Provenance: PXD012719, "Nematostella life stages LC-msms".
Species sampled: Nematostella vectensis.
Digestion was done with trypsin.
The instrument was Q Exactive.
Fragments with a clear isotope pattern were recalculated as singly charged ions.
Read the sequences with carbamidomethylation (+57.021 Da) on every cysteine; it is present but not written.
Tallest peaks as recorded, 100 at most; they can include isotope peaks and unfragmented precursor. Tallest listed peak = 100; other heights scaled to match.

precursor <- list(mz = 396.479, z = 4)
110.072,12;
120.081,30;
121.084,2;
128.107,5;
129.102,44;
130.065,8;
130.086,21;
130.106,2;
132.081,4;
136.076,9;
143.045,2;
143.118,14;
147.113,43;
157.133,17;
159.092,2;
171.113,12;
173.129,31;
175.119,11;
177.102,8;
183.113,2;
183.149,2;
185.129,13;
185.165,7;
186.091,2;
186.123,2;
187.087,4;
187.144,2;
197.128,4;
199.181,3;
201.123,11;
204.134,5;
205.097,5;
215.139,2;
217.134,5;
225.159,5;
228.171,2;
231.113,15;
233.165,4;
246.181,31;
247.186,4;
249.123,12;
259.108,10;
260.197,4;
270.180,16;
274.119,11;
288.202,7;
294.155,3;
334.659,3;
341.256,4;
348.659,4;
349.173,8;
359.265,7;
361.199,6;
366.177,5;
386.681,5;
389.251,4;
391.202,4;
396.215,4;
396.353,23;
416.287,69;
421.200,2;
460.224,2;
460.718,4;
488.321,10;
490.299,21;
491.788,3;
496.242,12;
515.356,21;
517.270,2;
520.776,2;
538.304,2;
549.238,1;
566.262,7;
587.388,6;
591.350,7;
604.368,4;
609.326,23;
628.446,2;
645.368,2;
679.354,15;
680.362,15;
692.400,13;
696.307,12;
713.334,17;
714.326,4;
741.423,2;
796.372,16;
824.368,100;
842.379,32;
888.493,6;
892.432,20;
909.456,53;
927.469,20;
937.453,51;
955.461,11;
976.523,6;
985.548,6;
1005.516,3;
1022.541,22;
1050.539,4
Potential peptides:
* EFGKDHQIIVGLVK (confidence 0.99)
PTMs: none | Chemical formula: C73H119N19O20 | Monoisotopic mass: 1581.8879 Da | Explained intensity: 52% | Backbone bonds with an ion: 8 of 13 | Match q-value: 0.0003 | Protein: phenylalanine--tRNA ligase (NEMVEDRAFT_v1g172762, A7SP79) | Location: 28-41 | Organism: Nematostella vectensis | Measured neutral mass: 1581.887 Da
Matched peaks:
110.072,imm H
120.081,imm F
121.084,imm F iso1
129.102,y1-H2O
130.086,y1-NH3
130.106,y1-H2O iso1
143.118,int GL-CO
147.113,y1
171.113,int GL
177.102,int FG-CO
186.123,int GK
205.097,int FG
228.171,y2-H2O
246.181,y2
247.186,y2 iso1
249.123,a2
259.108,b2-H2O
270.180,int IVG
341.256,y3-H2O
348.659,b6-H2O++
359.265,y3
416.287,y4
515.356,y5
628.446,y6
696.307,b6-H2O
714.326,b6
824.368,b7-H2O
842.379,b7
927.469,a8
937.453,b8-H2O
955.461,b8
1050.539,b9-H2O